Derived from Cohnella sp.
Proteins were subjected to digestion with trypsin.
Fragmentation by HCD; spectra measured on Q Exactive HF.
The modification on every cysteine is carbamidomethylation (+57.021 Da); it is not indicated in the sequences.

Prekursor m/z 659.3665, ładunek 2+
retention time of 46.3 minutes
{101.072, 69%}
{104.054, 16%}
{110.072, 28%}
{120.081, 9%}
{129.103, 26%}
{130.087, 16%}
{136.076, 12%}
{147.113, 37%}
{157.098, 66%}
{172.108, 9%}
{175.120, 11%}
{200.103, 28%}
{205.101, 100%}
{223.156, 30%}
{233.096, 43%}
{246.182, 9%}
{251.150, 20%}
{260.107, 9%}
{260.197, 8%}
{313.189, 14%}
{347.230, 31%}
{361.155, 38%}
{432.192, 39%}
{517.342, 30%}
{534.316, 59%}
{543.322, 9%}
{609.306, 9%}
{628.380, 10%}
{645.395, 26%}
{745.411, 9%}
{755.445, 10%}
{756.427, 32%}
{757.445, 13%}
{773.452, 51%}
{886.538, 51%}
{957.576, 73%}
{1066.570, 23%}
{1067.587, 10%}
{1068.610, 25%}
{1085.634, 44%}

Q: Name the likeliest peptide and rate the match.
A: TMQAIQQGLSIK
Estimated probability: 0.99

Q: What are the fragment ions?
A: 205.101 a2 | 957.576 y9 | 101.072 Q immonium | 534.316 y10-H2O^2 | 886.538 y8 | 773.452 y7 | 1085.634 y10 | 233.096 b2 | 432.192 b4 | 361.155 b3 | 147.113 y1 | 756.427 y7-NH3 | 347.230 y3 | 200.103 QA internal | 129.103 y1-H2O | 645.395 y6 | 1068.610 y10-NH3 | 130.087 y1-NH3 | 104.054 M immonium | 313.189 QAI internal | 755.445 y7-H2O | 543.322 y10^2 | 172.108 QA-CO internal | 260.107 MQ internal | 260.197 y2

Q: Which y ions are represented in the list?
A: y1, y2, y3, y6, y7, y8, y9 and y10.